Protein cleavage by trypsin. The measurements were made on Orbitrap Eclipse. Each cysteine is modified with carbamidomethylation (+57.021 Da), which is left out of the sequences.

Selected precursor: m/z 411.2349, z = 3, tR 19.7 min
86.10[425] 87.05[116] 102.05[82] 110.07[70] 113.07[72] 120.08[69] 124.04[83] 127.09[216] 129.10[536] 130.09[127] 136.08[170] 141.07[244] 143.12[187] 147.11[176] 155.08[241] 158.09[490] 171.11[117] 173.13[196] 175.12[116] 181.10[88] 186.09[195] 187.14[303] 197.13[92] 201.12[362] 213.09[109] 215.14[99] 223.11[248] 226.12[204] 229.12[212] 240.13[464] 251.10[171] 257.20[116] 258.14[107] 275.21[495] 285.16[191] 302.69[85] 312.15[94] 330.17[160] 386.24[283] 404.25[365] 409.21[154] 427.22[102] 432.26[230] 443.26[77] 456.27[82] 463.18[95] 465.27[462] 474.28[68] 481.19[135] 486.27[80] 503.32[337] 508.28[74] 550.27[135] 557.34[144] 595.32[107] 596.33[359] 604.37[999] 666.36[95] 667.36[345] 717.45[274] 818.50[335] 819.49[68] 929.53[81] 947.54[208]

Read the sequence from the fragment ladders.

In neutral form, the 3+ precursor at m/z 411.2349 has a mass of 1230.683 Da.

The y series is read from the C-terminus and starts from water plus a proton (19.018):
y1 147.11: +128.09 = K
y2 275.21: +128.10 = K
y3 404.25: +129.04 = E
y4 503.32: +99.07 = V
y5 604.37: +101.05 = T
y6 717.45: +113.08 = L/I
y7 818.50: +101.05 = T
y8 947.54: +129.04 = E
Step from the last y ion to MH+: 284.15 = a gap that could be Q + R

b series, read from the N-terminus, starting from a proton (1.007):
b2 186.09: +185.08 = a gap that could be A + N, or G + Q
b3 285.16: +99.07 = V

Reading, N- to C-terminus: (185.08 Da)VETLTVEKK (unresolved stretches are given as masses). Any L could be I.

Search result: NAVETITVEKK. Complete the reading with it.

- NA: calculated 185.080, observed 185.08
Peptide mass: 1230.682 Da (calculated).

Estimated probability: 0.99
Fragment assignments: 86.10 -> Imm-L/I, 87.05 -> a1+, 102.05 -> Imm-E, 129.10 -> y1-H2O+, 130.09 -> y1-NH3+, 143.12 -> internal AV-CO, 147.11 -> y1+, 158.09 -> a2+, 171.11 -> internal AV, 173.13 -> internal TV-CO, 186.09 -> b2+, 187.14 -> internal TI-CO, 197.13 -> internal TI-H2O, 201.12 -> internal TV, 215.14 -> internal TI, 229.12 -> internal VE, 240.13 -> internal EK-H2O, 257.20 -> y2-H2O+, 258.14 -> internal EK, 275.21 -> y2+, 285.16 -> b3+, 302.69 -> y5++, 312.15 -> internal VET-H2O, 330.17 -> internal VET, 386.24 -> y3-H2O+, 404.25 -> y3+, 465.27 -> y8-H2O++, 474.28 -> y8++, 503.32 -> y4+, 604.37 -> y5+, 717.45 -> y6+, 818.50 -> y7+, 929.53 -> y8-H2O+, 947.54 -> y8+